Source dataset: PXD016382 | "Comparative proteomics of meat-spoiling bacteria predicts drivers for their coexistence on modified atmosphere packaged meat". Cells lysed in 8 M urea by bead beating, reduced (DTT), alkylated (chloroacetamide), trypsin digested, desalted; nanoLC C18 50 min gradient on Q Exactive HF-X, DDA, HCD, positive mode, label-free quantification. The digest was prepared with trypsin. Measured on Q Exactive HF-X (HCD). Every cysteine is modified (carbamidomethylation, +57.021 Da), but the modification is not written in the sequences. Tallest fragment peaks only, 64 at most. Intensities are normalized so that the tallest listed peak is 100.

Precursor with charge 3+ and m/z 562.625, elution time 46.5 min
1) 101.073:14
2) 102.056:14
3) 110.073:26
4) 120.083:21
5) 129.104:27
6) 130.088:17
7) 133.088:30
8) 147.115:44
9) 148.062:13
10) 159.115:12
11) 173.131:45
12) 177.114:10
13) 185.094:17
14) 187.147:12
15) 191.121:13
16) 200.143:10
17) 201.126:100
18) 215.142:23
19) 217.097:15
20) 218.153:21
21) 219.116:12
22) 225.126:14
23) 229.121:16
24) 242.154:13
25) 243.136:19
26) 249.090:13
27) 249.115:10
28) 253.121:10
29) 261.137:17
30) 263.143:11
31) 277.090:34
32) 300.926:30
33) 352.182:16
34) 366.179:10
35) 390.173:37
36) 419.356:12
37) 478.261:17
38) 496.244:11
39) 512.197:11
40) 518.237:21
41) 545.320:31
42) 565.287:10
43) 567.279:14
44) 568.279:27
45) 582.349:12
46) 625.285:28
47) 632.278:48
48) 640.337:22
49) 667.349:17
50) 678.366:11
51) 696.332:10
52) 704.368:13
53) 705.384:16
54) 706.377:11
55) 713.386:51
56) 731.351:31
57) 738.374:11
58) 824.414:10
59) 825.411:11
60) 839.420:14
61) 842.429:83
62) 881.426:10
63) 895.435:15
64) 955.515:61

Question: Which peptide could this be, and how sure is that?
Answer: M[Oxidation]ELQNVLEMNHIAK, probability 99%

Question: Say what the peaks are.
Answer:
  201.126 y2-NH3
  842.429 y7
  955.515 y8
  713.386 y6
  632.278 b5
  147.115 y1
  390.173 b3
  277.090 b2
  731.351 b6
  129.104 y1-H2O
  568.279 b5-CH4SO
  110.073 imm H
  215.142 int EL-CO
  640.337 y11-NH3²⁺
  218.153 y2
  518.237 b4
  243.136 int EL
  130.088 y1-NH3
  478.261 y8²⁺
  667.349 b6-CH4SO
  225.126 int EL-H2O
  102.056 imm E
  101.073 imm Q
  242.154 int LQ
  249.090 a2
  582.349 y5
  512.197 int EMNH
  825.411 y7-NH3
  824.414 y7-H2O
  200.143 y2-H2O

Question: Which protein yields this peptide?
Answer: ABC transporter ATP-binding protein (BTBSAS_90116, A0A1D2LPR8, Brochothrix thermosphacta), residues 1 to 14.

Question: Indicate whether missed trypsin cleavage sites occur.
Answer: No missed cleavages.

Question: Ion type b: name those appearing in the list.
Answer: b2, b3, b4, b5 and b6.